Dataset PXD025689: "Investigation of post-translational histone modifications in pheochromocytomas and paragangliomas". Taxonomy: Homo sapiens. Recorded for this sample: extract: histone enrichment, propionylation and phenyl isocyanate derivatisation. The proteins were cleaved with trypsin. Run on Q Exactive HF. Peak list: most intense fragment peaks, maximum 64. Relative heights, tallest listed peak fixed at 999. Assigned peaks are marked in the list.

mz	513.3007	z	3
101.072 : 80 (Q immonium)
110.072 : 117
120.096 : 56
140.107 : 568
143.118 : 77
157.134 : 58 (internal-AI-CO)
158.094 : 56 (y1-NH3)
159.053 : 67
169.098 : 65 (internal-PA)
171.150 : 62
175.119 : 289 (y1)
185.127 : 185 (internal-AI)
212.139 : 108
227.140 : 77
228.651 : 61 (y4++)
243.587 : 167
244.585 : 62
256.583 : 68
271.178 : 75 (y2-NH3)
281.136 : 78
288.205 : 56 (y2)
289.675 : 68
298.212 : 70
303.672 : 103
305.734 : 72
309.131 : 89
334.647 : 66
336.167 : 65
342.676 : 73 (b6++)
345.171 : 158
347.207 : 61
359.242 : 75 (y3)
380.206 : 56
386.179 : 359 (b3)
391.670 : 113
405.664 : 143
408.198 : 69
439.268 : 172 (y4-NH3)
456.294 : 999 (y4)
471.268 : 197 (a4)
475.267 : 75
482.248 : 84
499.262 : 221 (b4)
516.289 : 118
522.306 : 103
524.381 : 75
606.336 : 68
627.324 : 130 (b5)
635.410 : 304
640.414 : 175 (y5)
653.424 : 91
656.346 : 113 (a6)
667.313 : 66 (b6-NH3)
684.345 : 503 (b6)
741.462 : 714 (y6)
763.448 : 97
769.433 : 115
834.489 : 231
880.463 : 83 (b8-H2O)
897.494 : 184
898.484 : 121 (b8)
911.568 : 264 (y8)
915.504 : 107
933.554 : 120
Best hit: RDNIQGITK(prop)PAIR, strong
Modified residues: propionylation on K9 | Molecular formula: C66H116N22O20 | Calculated monoisotopic mass: 1536.8736 Da | Cleavages seen: 10 of 12 | Protein: Histone H4 (H4C1, P62805) | Residues: 24-36 | Precursor neutral mass: 1536.880 Da | Termini: one end was not made by the enzyme | Stretches of unproven order: R1-N3